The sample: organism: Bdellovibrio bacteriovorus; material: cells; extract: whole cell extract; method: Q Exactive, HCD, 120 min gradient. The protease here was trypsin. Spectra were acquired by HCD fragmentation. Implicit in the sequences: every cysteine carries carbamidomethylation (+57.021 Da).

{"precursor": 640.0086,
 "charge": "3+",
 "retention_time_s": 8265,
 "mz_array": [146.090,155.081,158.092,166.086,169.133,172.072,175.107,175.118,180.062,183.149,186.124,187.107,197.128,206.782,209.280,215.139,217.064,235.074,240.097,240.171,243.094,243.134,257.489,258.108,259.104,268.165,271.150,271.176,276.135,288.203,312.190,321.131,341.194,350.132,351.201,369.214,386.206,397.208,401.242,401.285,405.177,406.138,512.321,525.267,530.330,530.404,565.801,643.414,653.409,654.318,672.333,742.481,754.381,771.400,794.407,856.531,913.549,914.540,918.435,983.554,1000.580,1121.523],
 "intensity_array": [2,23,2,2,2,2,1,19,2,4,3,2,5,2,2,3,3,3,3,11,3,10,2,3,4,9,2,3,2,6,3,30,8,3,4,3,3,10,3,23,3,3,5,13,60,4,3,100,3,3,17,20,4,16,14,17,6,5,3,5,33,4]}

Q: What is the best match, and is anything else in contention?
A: GPIEQFVM(ox)SGNVLELLR
Conf.: 0.99

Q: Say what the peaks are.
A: 155.081 is b2 | 158.092 is y1-17 | 172.072 is int(GN) | 175.118 is y1 | 215.139 is int(IE-28) | 217.064 is int(M(ox)S-18) | 235.074 is int(M(ox)S) | 240.097 is int(EQ-18) | 240.171 is a3 | 243.134 is int(IE) | 258.108 is int(EQ) | 259.104 is int(SGN) | 268.165 is b3 | 271.176 is y2-17 | 276.135 is int(QF) | 288.203 is y2 | 369.214 is a4 | 397.208 is b4 | 401.285 is y3 | 405.177 is int(EQF) | 406.138 is int(M(ox)SGN) | 512.321 is y4-18 | 525.267 is b5 | 530.330 is y4 | 565.801 is y10-17^2+ | 643.414 is y5 | 654.318 is b6-18 | 672.333 is b6 | 742.481 is y6 | 754.381 is b7-17 | 771.400 is b7 | 856.531 is y7 | 913.549 is y8 | 918.435 is b8 | 983.554 is y9-17 | 1000.580 is y9